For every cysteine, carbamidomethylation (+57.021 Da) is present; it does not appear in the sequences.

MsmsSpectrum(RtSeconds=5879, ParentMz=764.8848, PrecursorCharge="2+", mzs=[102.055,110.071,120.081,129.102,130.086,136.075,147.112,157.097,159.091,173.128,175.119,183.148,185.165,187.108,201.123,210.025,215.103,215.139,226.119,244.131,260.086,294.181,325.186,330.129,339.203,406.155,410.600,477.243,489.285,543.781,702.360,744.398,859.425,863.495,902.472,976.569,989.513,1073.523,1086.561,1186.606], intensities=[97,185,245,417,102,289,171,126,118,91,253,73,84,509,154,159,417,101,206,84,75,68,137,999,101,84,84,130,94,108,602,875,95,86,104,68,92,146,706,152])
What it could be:
1. DVDLPSSLPQGMAAK (confidence 99%)
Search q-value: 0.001; Measured neutral mass: 1527.755 Da; Order not fixed by the main ion series: D1-V2, S7-L8, P9-Q10, G11-A14
Peak annotations: y1-H2O (129.102); y1-NH3 (130.086); y1 (147.112); a2 (187.108); y2-NH3 (201.123); b2 (215.103); PQ internal (226.119); b3 (330.129); LPQ internal (339.203); y5 (477.243); y11++ (543.781); y7 (702.360); y9 (902.472); y10 (989.513); y11 (1086.561)

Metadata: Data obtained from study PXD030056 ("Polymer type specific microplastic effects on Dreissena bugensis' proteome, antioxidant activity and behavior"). Sample: Dreissena rostriformis bugensis. Experimental condition: material: digestive gland. Enzyme: trypsin. Source instrument: Q Exactive HF-X.